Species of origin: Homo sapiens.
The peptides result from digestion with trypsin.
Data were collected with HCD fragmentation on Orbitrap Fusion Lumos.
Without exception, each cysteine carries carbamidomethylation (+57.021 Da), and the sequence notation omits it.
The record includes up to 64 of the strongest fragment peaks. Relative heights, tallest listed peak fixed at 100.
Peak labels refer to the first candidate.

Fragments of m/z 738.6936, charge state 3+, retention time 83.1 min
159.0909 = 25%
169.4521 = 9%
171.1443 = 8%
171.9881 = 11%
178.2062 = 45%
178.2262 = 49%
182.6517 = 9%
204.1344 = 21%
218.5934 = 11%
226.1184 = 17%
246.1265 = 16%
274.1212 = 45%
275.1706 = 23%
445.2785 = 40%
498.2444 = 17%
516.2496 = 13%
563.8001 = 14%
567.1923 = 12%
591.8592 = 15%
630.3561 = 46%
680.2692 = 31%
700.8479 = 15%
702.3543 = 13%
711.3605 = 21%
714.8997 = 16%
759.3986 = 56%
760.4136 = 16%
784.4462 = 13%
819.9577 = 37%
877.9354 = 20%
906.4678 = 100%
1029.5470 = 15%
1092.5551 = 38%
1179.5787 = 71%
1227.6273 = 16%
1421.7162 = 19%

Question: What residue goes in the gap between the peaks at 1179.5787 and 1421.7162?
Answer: They sit 242.1375 apart, and that matches lysine (K) with a diglycine remnant of ubiquitin (residue mass 242.1379).

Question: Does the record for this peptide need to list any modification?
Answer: Yes, as follows: a diglycine remnant of ubiquitin on K7.

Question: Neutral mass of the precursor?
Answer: It is 2213.059 Da, since (m/z − 1.00728) × 3 gives that value.

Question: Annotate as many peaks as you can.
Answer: 159.09 imm. W, 204.13 y2, 246.13 a2, 274.12 b2, 275.17 y3, 445.28 y5, 630.36 y7, 680.27 b5, 702.35 y12-H2O²⁺, 711.36 y12²⁺, 759.40 y8, 906.47 y9, 1092.56 y10, 1179.58 y11, 1421.72 y12

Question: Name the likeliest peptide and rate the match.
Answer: LCENYIK[+114.0429]SWFEGQGLAGK
Confidence: very strong, 99%

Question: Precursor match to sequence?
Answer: m/z (calc) = 738.6931; error = +0.6 ppm.

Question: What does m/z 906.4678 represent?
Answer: mz=906.4678; ion=y9; description=the last 9 residues (FEGQGLAGK), charge 1+

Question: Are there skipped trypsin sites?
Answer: No.